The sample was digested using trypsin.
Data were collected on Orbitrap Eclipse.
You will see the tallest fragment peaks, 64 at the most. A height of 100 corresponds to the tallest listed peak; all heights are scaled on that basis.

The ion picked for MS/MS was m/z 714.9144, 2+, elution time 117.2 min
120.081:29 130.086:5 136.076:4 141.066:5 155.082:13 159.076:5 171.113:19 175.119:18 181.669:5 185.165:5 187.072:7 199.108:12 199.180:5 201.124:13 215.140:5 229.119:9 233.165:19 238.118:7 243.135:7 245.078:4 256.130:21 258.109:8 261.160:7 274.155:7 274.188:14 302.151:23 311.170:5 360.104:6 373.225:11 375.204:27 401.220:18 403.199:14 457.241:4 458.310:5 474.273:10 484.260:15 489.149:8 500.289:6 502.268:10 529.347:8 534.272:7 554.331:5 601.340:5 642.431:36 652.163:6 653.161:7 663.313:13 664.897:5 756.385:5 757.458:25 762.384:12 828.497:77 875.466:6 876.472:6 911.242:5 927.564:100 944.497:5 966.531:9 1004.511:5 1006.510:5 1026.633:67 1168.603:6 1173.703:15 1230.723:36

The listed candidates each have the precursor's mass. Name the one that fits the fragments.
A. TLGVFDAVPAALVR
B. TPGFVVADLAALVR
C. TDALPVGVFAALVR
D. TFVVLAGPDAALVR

B, TPGFVVADLAALVR. Looking at matched b and y ions, we get 5 for A, 16 for B, 4 for C and 4 for D.

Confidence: 0.99
Assignments: 175.119 y1; 274.188 y2; 458.310 y4; 529.347 y5; 642.431 y6; 757.458 y7; 828.497 y8; 927.564 y9; 1026.633 y10; 1173.703 y11; 1230.723 y12; 199.108 b2; 256.130 b3; 403.199 b4; 502.268 b5; 601.340 b6; 238.118 b3-H2O; 484.260 b5-H2O; 171.113 a2; 375.204 a4; 474.273 a5; 155.082 internal PG; 159.076 internal AD-CO; 187.072 internal AD; 201.124 internal DL-CO; 229.119 internal DL; 302.151 internal PGF; 401.220 internal PGFV; 500.289 internal PGFVV; 120.081 immonium F